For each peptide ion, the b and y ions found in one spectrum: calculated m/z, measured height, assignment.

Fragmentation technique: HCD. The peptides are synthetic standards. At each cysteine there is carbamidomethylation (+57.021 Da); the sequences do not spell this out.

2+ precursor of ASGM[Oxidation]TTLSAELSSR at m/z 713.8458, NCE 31
• 175.119 — 999 <y1>,
• 216.098 — 251 <b3>,
• 262.151 — 67 <y2>,
• 349.183 — 166 <y3>,
• 363.133 — 183 <b4>,
• 462.267 — 176 <y4>,
• 464.181 — 148 <b5>,
• 591.310 — 140 <y5>,
• 606.300 — 18 <y11++>,
• 662.347 — 240 <y6>,
• 678.313 — 175 <b7>,
• 678.327 — 175 <y13++>,
• 749.379 — 699 <y7>,
• 765.345 — 17 <b8>,
• 836.382 — 10 <b9>,
• 862.463 — 654 <y8>,
• 963.511 — 501 <y9>,
• 1064.558 — 311 <y10>,
• 1211.594 — 4 <y11>

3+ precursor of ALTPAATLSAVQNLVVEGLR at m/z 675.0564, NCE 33
• 175.119 — 136 <y1>,
• 185.128 — 448 <b2>,
• 286.176 — 239 <b3>,
• 288.203 — 17 <y2>,
• 345.224 — 287 <y3>,
• 383.229 — 14 <b4>,
• 454.266 — 109 <b5>,
• 474.267 — 254 <y4>,
• 525.303 — 53 <b6>,
• 573.336 — 897 <y5>,
• 626.351 — 47 <b7>,
• 672.404 — 999 <y6>,
• 739.435 — 31 <b8>,
• 785.488 — 274 <y7>,
• 826.467 — 25 <b9>,
• 869.497 — 10 <y17++>,
• 897.504 — 46 <b10>,
• 899.531 — 561 <y8>,
• 996.572 — 37 <b11>,
• 1027.589 — 406 <y9>,
• 1124.631 — 18 <b12>,
• 1126.658 — 169 <y10>,
• 1197.695 — 89 <y11>,
• 1238.674 — 23 <b13>,
• 1284.727 — 190 <y12>,
• 1397.811 — 61 <y13>,
• 1498.859 — 32 <y14>,
• 1569.896 — 25 <y15>

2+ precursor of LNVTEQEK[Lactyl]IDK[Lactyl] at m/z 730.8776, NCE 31
• 228.134 — 999 <b2>,
• 327.203 — 121 <b3>,
• 428.250 — 38 <b4>,
• 567.780 — 21 <y8++>,
• 617.314 — 39 <y9++>,
• 647.361 — 95 <y4>,
• 776.404 — 60 <y5>,
• 904.462 — 150 <y6>,
• 1033.505 — 240 <y7>,
• 1134.552 — 459 <y8>,
• 1233.621 — 179 <y9>,
• 1347.664 — 36 <y10>